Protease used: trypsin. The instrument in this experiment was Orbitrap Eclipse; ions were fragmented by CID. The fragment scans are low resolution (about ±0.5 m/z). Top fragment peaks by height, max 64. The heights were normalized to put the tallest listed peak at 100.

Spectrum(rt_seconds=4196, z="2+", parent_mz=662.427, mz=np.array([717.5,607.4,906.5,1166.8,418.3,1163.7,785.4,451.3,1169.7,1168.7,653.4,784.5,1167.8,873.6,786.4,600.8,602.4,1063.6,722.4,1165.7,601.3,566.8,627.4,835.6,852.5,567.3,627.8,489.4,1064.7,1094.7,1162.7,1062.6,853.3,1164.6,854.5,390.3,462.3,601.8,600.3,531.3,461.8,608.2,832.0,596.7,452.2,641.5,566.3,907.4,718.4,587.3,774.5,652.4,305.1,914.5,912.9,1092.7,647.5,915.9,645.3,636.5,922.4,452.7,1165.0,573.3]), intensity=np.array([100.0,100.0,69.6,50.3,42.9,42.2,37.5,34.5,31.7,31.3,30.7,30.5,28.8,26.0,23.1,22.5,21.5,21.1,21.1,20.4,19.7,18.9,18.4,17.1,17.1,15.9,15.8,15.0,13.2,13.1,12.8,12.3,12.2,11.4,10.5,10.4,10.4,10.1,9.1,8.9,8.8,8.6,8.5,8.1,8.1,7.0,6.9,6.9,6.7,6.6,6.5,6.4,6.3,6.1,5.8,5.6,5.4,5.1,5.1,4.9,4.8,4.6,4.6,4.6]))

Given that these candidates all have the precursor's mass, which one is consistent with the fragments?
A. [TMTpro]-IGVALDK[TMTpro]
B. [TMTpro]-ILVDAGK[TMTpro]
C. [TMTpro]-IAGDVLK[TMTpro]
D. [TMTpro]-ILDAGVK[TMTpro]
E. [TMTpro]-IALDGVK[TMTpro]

E fits best. Matched fragment ions of the b and y series: 6 for A, 5 for B, 6 for C, 8 for D and 11 for E.

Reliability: 0.99
Peak assignments: {"390.3": "a1", "418.3": "b1", "451.3": "y1", "452.2": "y1 isotope", "489.4": "b2", "602.4": "b3", "607.4": "y3", "608.2": "y3 isotope", "653.4": "prec-H2O^2", "717.5": "b4", "718.4": "b4 isotope", "722.4": "y4", "774.5": "b5", "835.6": "y5", "873.6": "b6", "906.5": "y6", "907.4": "y6 isotope"}